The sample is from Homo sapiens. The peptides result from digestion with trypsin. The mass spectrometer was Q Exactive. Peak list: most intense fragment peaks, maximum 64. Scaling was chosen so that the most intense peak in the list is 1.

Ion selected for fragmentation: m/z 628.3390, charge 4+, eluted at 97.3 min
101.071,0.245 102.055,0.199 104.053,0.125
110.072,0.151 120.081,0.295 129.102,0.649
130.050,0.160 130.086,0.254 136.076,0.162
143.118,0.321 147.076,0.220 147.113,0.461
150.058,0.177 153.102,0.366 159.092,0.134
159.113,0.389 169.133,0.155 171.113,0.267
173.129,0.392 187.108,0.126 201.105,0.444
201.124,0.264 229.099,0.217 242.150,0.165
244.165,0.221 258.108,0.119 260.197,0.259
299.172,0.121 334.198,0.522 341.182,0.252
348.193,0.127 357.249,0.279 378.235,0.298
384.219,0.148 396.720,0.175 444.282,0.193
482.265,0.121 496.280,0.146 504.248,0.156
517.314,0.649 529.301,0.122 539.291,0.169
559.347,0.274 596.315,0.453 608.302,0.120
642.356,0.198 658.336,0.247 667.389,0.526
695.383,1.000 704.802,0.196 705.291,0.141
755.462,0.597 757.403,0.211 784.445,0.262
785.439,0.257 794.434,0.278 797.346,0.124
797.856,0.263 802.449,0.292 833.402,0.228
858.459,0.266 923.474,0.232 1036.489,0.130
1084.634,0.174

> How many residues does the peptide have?
23 residues in total.

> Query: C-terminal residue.
Lysine, K.

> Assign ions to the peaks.
147.113 -> y1, 260.197 -> y2, 559.347 -> y5, 755.462 -> y7, 378.235 -> y7 2+, 1084.634 -> y10, 794.434 -> y14 2+, 171.113 -> b2, 539.291 -> b5, 596.315 -> b6, 695.383 -> b7, 348.193 -> b7 2+, 396.720 -> b8 2+, 923.474 -> b9, 129.102 -> y1-H2O, 130.086 -> y1-NH3, 785.439 -> y14-H2O 2+, 153.102 -> b2-H2O, 143.118 -> a2, 667.389 -> a7, 341.182 -> PDK internal, 504.248 -> PDKY internal, 102.055 -> immonium E, 104.053 -> immonium M, 136.076 -> immonium Y

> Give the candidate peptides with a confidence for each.
  LGRPDGVPMPDKYSLEPVAVELK - 99%

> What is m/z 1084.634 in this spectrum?
The annotation at m/z 1084.634 is y10, which stands for the last 10 residues (SLEPVAVELK), charge 1+.

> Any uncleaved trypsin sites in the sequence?
1 missed: after K12.